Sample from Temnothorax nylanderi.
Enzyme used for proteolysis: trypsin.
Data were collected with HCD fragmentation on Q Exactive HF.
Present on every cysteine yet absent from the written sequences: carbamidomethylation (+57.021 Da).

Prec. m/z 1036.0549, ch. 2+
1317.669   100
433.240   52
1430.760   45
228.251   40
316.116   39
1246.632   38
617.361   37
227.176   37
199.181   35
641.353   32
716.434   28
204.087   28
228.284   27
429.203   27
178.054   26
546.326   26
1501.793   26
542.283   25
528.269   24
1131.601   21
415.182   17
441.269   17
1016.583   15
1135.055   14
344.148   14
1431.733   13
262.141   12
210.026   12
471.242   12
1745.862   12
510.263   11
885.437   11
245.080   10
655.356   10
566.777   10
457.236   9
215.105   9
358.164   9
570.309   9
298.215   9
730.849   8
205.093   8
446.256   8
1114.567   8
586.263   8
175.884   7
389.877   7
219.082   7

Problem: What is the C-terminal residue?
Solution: Lysine, K.

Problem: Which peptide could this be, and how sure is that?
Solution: LLVDEAIADDNSVVALSQAK
Probability: 0.99

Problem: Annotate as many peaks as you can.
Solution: a_2 (199.181), internal VD (215.105), b_2 (227.176), internal DEA (316.116), internal VDE (344.148), internal VDEA (415.182), y_4 (433.240), b_4 (441.269), y_5 (546.326), b_5 (570.309), y_6 (617.361), b_6 (641.353), y_7 (716.434), y_10 (1016.583), y_11-17 (1114.567), y_11 (1131.601), y_12 (1246.632), y_13 (1317.669), y_14 (1430.760), y_15 (1501.793), y_17 (1745.862)

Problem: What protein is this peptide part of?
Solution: vesicle-fusing ATPase (LOC112462732, A0A6J1QUW4, Temnothorax curvispinosus), residues 24 to 43.